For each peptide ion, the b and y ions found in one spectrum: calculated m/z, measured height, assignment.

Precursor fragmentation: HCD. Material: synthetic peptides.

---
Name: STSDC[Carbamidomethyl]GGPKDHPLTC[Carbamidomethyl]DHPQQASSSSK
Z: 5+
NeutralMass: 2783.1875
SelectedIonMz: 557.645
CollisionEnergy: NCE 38
productMz: [147.11, 161.09, 189.09, 234.14, 321.18, 408.21, 460.23, 495.24, 528.76, 548.25, 566.28, 586.27, 666.29, 694.34, 716.81, 726.34, 745.35, 773.35, 798.69, 821.88, 822.40, 890.41, 919.45, 947.92, 1056.51, 1171.53, 1432.61]
RelativeIntensity: [51, 100, 61, 49, 24, 23, 73, 34, 11, 30, 37, 9, 18, 44, 70, 13, 23, 36, 9, 35, 54, 6, 80, 4, 7, 4, 6]
annotation: ["y_1", "y_3 2+", "b_2", "y_2", "y_3", "y_4", "y_9 2+", "y_5", "y_10 2+", "y_15 3+", "y_6", "y_11 2+", "y_12 2+", "y_7", "y_13 2+", "y_20 3+", "y_21 3+", "y_14 2+", "y_22 3+", "y_15 2+", "y_8", "y_16 2+", "y_9", "y_17 2+", "y_10", "y_11", "y_13"]

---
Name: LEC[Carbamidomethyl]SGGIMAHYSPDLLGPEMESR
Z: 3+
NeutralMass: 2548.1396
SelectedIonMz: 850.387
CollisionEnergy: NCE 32
productMz: [175.12, 243.13, 262.15, 374.67, 391.19, 403.16, 522.23, 604.24, 651.28, 748.33, 759.82, 805.35, 815.88, 851.40, 901.42, 916.92, 918.43, 973.46, 1001.97, 1030.48, 1031.52, 1056.46, 1074.00, 1146.55, 1154.01, 1218.54, 1219.52, 1243.60, 1306.56, 1330.63, 1493.69, 1518.64, 1630.75, 1631.72, 1701.79, 1832.83]
RelativeIntensity: [7, 36, 20, 17, 5, 12, 18, 2, 9, 42, 3, 100, 10, 4, 2, 5, 28, 1, 3, 10, 32, 4, 15, 8, 18, 4, 4, 41, 5, 34, 24, 4, 10, 9, 5, 3]
annotation: ["y_1", "b_2", "y_2", "y_6 2+", "y_3", "b_3", "y_4", "b_6", "y_5", "y_6", "b_14 2+", "y_7", "y_14 2+", "y_15 2+", "b_17 2+", "y_16 2+", "y_8", "y_17 2+", "y_18 2+", "y_19 2+", "y_9", "b_10", "y_20 2+", "y_10", "y_21 2+", "y_22 2+", "b_11", "y_11", "b_12", "y_12", "y_13", "b_14", "y_14", "b_15", "y_15", "y_16"]

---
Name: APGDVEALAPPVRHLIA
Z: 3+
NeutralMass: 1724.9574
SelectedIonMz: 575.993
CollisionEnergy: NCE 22
productMz: [169.10, 226.12, 341.15, 440.21, 487.30, 569.26, 579.36, 643.88, 693.42, 750.93, 753.38, 779.44, 827.97, 973.59]
RelativeIntensity: [24, 5, 12, 7, 100, 4, 5, 21, 14, 5, 34, 69, 11, 18]
annotation: ["b_2", "b_3", "b_4", "b_5", "y_9 2+", "b_6", "y_11 2+", "y_12 2+", "y_13 2+", "y_14 2+", "b_8", "y_15 2+", "y_16 2+", "y_9"]

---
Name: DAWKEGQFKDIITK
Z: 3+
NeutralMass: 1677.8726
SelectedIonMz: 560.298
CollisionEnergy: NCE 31
productMz: [147.11, 187.07, 248.16, 359.23, 361.24, 373.15, 408.19, 432.76, 474.33, 496.79, 501.25, 525.30, 545.77, 589.36, 589.82, 603.28, 630.29, 653.87, 659.82, 687.31, 716.37, 717.45, 746.91, 766.89, 782.43, 815.37, 864.52, 962.44, 1049.60, 1090.53, 1178.64, 1205.56, 1318.64]
RelativeIntensity: [60, 33, 69, 7, 12, 16, 3, 14, 16, 2, 5, 30, 3, 33, 51, 36, 11, 100, 20, 5, 5, 14, 60, 4, 3, 10, 9, 4, 4, 1, 6, 1, 2]
annotation: ["y_1", "b_2", "y_2", "y_6 2+", "y_3", "b_3", "b_7 2+", "y_7 2+", "y_4", "y_8 2+", "b_4", "y_9 2+", "b_9 2+", "y_5", "y_10 2+", "b_10 2+", "b_5", "y_11 2+", "b_11 2+", "b_6", "b_12 2+", "y_6", "y_12 2+", "b_13 2+", "y_13 2+", "b_7", "y_7", "b_8", "y_9", "b_9", "y_10", "b_10", "b_11"]

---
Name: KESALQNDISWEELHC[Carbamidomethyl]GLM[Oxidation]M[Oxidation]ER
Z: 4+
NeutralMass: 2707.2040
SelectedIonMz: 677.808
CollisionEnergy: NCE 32
productMz: [175.12, 258.14, 329.18, 386.20, 416.21, 443.72, 451.20, 529.30, 533.22, 543.77, 589.76, 654.28, 657.36, 718.80, 768.34, 771.40, 811.84, 855.36, 886.43, 928.37, 969.41, 1026.43, 1065.43, 1086.54]
RelativeIntensity: [13, 12, 8, 6, 27, 17, 4, 60, 21, 5, 11, 16, 34, 32, 17, 5, 27, 98, 100, 19, 8, 6, 15, 8]
annotation: ["y_1", "b_2", "b_6 2+", "b_7 2+", "b_4", "b_8 2+", "y_3", "b_5", "y_8 2+", "b_10 2+", "y_9 2+", "y_10 2+", "b_6", "y_11 2+", "y_6", "b_7", "y_12 2+", "y_13 2+", "b_8", "y_7", "y_15 2+", "y_16 2+", "y_8", "b_10"]

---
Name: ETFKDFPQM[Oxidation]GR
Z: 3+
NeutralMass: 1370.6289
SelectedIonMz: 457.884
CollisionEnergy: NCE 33
productMz: [175.12, 231.10, 232.14, 302.65, 379.18, 497.74, 506.26, 507.23, 604.29, 621.29, 621.80, 751.36, 768.36, 866.38, 994.48]
RelativeIntensity: [28, 6, 36, 45, 61, 14, 8, 58, 100, 7, 3, 48, 7, 19, 3]
annotation: ["y_1", "b_2", "y_2", "y_5 2+", "y_3", "y_8 2+", "b_4", "y_4", "y_5", "b_5", "y_10 2+", "y_6", "b_6", "y_7", "y_8"]

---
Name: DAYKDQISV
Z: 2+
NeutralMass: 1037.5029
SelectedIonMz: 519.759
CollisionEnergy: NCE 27
productMz: [118.09, 187.07, 205.12, 318.20, 350.13, 361.16, 417.70, 426.73, 461.22, 462.25, 478.23, 593.26, 689.38, 721.32, 834.40, 852.45, 921.43]
RelativeIntensity: [27, 20, 100, 3, 3, 7, 3, 3, 24, 1, 3, 6, 14, 62, 65, 29, 15]
annotation: ["y_1", "b_2", "y_2", "y_3", "b_3", "b_6 2+", "b_7 2+", "y_7 2+", "b_8 2+", "y_8 2+", "b_4", "b_5", "y_6", "b_6", "b_7", "y_7", "b_8"]

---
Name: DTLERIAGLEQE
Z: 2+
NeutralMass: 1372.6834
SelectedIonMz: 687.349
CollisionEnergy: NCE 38
productMz: [148.06, 217.08, 276.12, 330.17, 459.21, 615.31, 728.39, 799.43, 856.45, 915.49, 969.54, 1044.53, 1098.58]
RelativeIntensity: [100, 25, 28, 6, 7, 50, 18, 31, 74, 9, 52, 11, 46]
annotation: ["y_1", "b_2", "y_2", "b_3", "b_4", "b_5", "b_6", "b_7", "b_8", "y_8", "b_9", "y_9", "b_10"]

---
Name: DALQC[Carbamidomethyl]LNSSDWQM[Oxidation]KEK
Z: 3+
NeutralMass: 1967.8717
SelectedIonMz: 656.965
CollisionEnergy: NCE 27
productMz: [147.11, 187.07, 276.16, 300.16, 404.25, 428.21, 433.22, 490.73, 534.24, 551.29, 577.76, 588.24, 634.78, 679.34, 691.32, 701.33, 771.34, 835.37, 865.42, 891.91, 980.45, 1067.48, 1154.51, 1268.56, 1381.64, 1541.67]
RelativeIntensity: [5, 44, 3, 19, 4, 4, 4, 1, 1, 4, 6, 3, 19, 4, 25, 1, 100, 60, 8, 29, 4, 5, 5, 6, 3, 1]
annotation: ["y_1", "b_2", "y_2", "b_3", "y_3", "b_4", "y_6 2+", "y_7 2+", "y_8 2+", "y_4", "y_9 2+", "b_5", "y_10 2+", "y_5", "y_11 2+", "b_6", "y_12 2+", "y_13 2+", "y_6", "y_14 2+", "y_7", "y_8", "y_9", "y_10", "y_11", "y_12"]

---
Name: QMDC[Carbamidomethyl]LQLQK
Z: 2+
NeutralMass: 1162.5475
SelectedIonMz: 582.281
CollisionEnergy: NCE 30
productMz: [147.11, 260.11, 275.17, 375.13, 388.26, 516.31, 629.40, 789.43, 904.46]
RelativeIntensity: [100, 14, 49, 37, 66, 43, 40, 16, 43]
annotation: ["y_1", "b_2", "y_2", "b_3", "y_3", "y_4", "y_5", "y_6", "y_7"]